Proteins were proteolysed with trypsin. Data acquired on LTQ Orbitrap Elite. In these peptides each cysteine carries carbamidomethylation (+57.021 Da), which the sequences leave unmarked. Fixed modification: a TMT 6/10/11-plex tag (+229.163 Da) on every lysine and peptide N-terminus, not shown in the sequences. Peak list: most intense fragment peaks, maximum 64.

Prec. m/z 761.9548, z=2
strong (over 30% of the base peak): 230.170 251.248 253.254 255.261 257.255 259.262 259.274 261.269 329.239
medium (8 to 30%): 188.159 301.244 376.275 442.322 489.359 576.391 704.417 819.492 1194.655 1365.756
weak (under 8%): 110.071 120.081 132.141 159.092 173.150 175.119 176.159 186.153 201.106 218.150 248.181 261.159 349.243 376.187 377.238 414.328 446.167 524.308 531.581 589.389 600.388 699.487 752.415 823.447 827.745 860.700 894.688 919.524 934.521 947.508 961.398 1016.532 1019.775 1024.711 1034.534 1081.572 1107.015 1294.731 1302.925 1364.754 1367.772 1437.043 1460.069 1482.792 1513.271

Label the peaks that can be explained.
- y(1) +K, 376.275
- y(2) +L, 489.359
- y(3) +S, 576.391
- y(5) +GW, 819.492
- y(6) +D, 934.521
- b(1) +V, 329.239
- b(2) +L, 442.322
- b(3) +F, 589.389
- b(4) +D, 704.417
- b(7)-H2O, 1016.532
- a(1), 301.244
- a(2), 414.328
- int(LFD), 376.187
- int(DGWS), 446.167
- imm. F, 120.081
- imm. W, 159.092
- whole tag, 230.170

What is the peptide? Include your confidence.
VLFDGWSLK
Confidence: high
Other possibilities: nothing close

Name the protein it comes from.
Chitinase domain-containing protein 1 (MGAL_10B044222, A0A8B6FD61), residues 151 to 159; it is shared, with other genes numbering 1.

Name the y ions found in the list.
y1, y2, y3, y5 and y6.

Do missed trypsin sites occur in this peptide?
No missed cleavages.

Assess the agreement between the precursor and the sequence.
The expected m/z is 761.9553, making the error -0.7 ppm.